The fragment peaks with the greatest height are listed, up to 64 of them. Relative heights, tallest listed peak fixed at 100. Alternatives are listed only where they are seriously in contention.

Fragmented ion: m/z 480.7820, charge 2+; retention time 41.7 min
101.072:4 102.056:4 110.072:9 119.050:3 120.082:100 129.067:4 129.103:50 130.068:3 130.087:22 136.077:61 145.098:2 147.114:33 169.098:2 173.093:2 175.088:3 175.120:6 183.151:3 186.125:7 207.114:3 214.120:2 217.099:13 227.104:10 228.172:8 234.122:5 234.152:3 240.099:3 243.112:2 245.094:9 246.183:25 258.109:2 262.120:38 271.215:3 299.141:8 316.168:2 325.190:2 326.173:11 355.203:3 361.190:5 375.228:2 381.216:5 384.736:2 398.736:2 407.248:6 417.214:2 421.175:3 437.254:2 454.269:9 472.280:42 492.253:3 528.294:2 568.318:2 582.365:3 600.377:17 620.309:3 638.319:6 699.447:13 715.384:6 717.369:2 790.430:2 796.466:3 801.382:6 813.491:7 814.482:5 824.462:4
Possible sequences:
1. FNVKPEVK (confidence 99%)
Mods: none
Monoisotopic mass: 959.5440 Da
Mass error: +5.6 ppm
Intensity explained: 69%
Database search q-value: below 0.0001
From protein: Choline/carnitine acyltransferase domain-containing protein (A0A8R2ASD8)
Protein positions: 468-475
Species: Bombyx mori
Residues the ladder does not order: none
Peak annotations: immonium E = 102.056, immonium F = 120.082, y1-H2O = 129.103, y1-NH3 = 130.087, y1 = 147.114, int NV-CO = 186.125, int NV = 214.120, int PE = 227.104, y2-H2O = 228.172, b2-NH3 = 245.094, y2 = 246.183, b2 = 262.120, int PEV = 326.173, int KPE = 355.203, b3 = 361.190, y3 = 375.228, y7-NH3++ = 398.736, y7++ = 407.248, y4-H2O = 454.269, y4 = 472.280, y5-H2O = 582.365, y5 = 600.377, y6 = 699.447, b6 = 715.384, y7-NH3 = 796.466, y7 = 813.491

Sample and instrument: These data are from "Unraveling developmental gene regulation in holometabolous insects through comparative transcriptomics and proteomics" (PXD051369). The sample originates from Bombyx mori. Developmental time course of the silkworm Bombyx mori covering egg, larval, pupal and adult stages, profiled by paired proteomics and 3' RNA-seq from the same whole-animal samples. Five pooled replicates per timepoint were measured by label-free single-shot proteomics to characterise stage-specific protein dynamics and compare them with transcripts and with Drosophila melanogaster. Sample details: material: whole animal; time: egg, freshly laid (white); stage: egg. Proteolysis: trypsin. Recorded with HCD fragmentation (instrument: Orbitrap Exploris 480).